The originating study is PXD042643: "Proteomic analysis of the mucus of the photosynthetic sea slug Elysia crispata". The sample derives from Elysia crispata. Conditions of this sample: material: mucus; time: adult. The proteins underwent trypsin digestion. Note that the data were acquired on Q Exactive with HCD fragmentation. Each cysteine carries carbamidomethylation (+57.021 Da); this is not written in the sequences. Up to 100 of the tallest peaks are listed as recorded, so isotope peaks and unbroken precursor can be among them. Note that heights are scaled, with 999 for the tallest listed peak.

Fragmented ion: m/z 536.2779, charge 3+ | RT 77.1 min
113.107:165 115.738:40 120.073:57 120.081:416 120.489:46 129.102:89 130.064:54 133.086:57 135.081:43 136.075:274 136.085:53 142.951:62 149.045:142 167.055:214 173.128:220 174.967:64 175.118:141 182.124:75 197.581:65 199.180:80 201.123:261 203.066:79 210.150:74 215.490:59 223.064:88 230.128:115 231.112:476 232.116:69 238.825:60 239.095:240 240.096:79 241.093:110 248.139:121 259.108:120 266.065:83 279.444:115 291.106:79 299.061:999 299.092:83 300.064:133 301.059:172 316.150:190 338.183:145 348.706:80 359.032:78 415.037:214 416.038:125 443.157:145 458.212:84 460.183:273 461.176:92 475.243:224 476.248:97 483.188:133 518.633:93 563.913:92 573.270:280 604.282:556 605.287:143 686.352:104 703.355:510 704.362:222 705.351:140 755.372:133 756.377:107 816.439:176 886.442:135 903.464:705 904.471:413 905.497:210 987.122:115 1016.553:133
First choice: QFSDLISLVEHYR (confident, 99%)
Molecular formula: C73H111N19O22; Theoretical neutral mass: 1605.8151 Da; Error: -2.0 ppm; Matched intensity: 50%; Bond coverage: 8 of 12; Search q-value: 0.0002; Order taken from the database: Q1-L5
Peak assignments:
ion	m/z
y1	175.118
y2	338.183
y3	475.243
y4	604.282
y5	703.355
y6	816.439
y7	903.464
y8	1016.553
y3-NH3	458.212
y7-NH3	886.442
b2-NH3	259.108
b4-H2O	460.183
b4-NH3	461.176
b5-H2O	573.270
b6-H2O	686.352
a2	248.139
int(IS-CO)	173.128
int(IS)	201.123
int(SD)	203.066
int(SDL)	316.150
immonium F	120.081
immonium Y	136.075
y3 13C	476.248
y4 13C	605.287
y5 13C	704.362
y7 13C	904.471